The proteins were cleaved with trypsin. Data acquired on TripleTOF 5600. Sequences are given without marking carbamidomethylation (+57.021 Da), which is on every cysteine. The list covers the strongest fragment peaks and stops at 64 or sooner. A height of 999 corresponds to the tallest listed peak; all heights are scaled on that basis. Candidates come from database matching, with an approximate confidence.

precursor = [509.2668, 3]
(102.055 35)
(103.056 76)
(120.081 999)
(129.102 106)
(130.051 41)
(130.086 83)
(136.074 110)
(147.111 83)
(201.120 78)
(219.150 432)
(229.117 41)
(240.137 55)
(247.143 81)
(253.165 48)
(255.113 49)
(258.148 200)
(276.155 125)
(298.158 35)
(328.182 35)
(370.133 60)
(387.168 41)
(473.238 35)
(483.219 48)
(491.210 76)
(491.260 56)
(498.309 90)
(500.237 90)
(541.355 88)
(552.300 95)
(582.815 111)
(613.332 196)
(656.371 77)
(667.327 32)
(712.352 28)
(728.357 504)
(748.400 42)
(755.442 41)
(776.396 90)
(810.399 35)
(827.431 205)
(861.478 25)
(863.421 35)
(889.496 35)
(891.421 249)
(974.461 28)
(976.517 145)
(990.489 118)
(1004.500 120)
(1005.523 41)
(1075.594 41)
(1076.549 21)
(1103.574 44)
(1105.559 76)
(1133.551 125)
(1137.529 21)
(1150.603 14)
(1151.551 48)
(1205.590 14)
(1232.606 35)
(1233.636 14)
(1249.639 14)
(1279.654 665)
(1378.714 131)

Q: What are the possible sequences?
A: FVDLLRDDYIEK (confidence 99%)

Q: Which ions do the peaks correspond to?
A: 147.111: y1, 276.155: y2, 552.300: y4, 667.327: y5, 582.815: y9²⁺, 1279.654: y10, 1378.714: y11, 247.143: b2, 129.102: y1-H2O, 130.086: y1-NH3, 219.150: a2, 201.120: int DL-CO, 229.117: int DL, 102.055: imm E, 120.081: imm F, 136.074: imm Y

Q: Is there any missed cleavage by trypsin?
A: Count: 1. Location: after R6.

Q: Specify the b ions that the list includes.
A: b2.